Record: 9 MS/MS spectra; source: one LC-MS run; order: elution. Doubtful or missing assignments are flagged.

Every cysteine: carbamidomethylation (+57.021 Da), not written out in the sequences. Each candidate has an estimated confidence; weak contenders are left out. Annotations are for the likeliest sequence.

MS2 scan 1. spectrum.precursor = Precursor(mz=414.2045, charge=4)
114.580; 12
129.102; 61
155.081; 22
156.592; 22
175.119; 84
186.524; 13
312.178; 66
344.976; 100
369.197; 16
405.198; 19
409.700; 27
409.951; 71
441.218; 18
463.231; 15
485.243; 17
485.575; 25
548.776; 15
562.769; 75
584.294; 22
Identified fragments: 175.119 y(1), 562.769 b(9)-H2O++, 409.951 precursor-NH3++++, 312.178 y(2), 409.700 precursor-H2O++++, 485.575 y(11)+++ iso1, 156.592 y(2)++, 405.198 b(10)+++, 441.218 y(3), 485.243 y(11)+++
Putative peptide: EALEREREEAEHR (70%) or something unlisted (30%)

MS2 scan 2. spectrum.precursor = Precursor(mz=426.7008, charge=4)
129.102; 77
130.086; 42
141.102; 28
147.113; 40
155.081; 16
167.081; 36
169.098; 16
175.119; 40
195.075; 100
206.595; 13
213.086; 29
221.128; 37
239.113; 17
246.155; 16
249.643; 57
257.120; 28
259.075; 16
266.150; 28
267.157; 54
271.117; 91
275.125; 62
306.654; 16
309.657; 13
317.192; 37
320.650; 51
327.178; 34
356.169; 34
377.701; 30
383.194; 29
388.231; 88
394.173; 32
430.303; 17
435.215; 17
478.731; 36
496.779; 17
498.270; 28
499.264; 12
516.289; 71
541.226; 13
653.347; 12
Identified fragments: no assignments
Putative peptide: unassigned

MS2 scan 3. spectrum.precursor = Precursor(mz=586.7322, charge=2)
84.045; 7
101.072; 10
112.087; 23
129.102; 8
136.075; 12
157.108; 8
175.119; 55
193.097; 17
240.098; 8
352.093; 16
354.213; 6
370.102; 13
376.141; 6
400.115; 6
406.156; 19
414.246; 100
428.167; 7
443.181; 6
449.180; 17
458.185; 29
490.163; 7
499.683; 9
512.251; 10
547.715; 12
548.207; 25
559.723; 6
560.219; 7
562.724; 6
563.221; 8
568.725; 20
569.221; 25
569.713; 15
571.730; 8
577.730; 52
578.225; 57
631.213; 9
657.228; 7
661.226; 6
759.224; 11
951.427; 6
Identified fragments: no assignments
Putative peptide: unidentified

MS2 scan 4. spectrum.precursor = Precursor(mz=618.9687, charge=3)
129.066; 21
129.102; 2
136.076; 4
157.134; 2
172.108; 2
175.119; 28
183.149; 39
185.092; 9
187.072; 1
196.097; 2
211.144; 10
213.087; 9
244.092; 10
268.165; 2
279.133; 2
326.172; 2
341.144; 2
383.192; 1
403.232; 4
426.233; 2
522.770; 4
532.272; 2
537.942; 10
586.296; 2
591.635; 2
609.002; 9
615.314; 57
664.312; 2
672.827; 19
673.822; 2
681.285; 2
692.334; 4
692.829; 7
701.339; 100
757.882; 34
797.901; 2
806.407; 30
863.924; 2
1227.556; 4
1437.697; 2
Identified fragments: no assignments
Putative peptide: no reliable match

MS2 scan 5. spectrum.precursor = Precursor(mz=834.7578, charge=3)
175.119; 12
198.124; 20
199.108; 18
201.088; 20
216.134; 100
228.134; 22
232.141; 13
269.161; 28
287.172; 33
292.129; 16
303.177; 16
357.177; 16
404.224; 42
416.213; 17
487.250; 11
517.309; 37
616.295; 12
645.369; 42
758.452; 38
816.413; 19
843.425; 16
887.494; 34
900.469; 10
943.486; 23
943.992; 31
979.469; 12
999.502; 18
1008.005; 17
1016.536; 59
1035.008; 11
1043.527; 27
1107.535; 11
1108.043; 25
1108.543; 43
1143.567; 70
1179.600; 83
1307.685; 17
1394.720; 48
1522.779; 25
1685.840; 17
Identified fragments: no assignments
Putative peptide: unknown

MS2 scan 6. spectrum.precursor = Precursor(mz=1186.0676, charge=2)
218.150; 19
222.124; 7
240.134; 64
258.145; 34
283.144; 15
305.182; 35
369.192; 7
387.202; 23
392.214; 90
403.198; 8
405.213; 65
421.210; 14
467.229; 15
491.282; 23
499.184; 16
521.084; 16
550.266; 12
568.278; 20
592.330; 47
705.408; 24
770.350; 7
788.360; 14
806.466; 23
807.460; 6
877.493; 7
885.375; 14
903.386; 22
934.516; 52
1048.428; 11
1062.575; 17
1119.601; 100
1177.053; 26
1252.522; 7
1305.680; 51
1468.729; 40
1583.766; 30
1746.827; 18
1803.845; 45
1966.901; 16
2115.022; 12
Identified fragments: no assignments
Putative peptide: no confident match

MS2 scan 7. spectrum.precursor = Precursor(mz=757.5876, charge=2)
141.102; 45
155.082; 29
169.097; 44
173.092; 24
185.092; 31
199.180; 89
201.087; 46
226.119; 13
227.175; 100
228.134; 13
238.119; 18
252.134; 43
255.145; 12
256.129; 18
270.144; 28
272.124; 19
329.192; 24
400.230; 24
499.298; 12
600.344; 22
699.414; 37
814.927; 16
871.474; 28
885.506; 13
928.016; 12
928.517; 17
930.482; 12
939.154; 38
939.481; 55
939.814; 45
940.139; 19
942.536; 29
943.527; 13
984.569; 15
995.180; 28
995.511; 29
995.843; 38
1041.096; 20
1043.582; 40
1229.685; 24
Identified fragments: no assignments
Putative peptide: unassigned

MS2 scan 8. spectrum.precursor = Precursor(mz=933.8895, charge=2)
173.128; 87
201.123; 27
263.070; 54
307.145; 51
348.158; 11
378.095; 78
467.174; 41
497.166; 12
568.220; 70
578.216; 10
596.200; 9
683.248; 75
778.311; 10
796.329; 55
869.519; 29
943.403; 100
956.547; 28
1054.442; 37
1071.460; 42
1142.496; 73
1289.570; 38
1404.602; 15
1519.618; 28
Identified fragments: no assignments
Putative peptide: no confident match

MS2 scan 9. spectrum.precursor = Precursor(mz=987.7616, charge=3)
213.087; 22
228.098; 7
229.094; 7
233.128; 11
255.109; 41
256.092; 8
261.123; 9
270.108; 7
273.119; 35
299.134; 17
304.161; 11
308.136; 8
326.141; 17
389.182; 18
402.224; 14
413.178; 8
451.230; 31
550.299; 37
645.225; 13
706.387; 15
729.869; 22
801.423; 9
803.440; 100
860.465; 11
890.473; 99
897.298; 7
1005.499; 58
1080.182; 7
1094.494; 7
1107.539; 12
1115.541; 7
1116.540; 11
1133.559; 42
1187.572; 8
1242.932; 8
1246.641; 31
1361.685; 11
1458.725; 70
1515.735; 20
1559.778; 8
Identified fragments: no assignments
Putative peptide: no reliable match

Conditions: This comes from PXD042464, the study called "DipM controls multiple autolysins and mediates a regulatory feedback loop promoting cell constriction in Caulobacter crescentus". Biological source: Caulobacter vibrioides. Digestion: trypsin. Instrument: Q Exactive Plus (fragmentation by HCD).